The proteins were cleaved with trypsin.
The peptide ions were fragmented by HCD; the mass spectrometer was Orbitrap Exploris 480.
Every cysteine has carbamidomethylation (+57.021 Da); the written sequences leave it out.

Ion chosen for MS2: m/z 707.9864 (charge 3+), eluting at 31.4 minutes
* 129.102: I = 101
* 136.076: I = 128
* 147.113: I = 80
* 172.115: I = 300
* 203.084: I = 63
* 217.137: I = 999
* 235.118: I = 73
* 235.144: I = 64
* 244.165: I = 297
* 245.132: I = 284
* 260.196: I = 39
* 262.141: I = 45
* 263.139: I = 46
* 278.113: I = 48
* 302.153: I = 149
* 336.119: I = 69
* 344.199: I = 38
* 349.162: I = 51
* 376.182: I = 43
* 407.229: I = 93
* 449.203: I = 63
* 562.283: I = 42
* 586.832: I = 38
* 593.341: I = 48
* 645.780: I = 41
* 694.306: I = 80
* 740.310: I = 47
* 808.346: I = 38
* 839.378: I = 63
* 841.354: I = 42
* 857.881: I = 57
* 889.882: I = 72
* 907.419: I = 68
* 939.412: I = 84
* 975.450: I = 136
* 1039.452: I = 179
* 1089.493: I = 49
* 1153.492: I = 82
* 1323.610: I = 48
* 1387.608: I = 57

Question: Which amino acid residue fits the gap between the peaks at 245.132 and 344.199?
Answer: The match is valine (V): gap 99.067, residue mass 99.068.

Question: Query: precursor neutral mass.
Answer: From (m/z − 1.00728) × 3 we get 2120.937 Da.

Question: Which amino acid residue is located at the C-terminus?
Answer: Lysine, written K.

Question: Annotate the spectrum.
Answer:
129.102,y1-H2O
136.076,imm. Y
147.113,y1
217.137,a2
235.118,int. PH
235.144,int. VY-CO
245.132,b2
262.141,y2
263.139,int. VY
278.113,int. YN
344.199,b3
349.162,int. NPH
376.182,y3
645.780,y11(2+)
694.306,y12(2+)
808.346,y14(2+)
841.354,y7
857.881,y15-CH4SO(2+)
889.882,y15(2+)
907.419,y16-CH4SO(2+)
939.412,y16(2+)
975.450,y9-CH4SO
1039.452,y9
1089.493,y10-CH4SO
1153.492,y10
1323.610,y12-CH4SO
1387.608,y12

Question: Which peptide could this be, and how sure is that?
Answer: MIVYNNPHNPTGM(+15.99)NFNDK (confidence 99%)

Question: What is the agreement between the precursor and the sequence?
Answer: The calculated value is m/z 707.9875, and the resulting error is -1.6 ppm.

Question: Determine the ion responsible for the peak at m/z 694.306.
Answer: The ion observed at m/z 694.306 is y12(2+). It represents the last 12 residues (PHNPTGMNFNDK), charge 2+.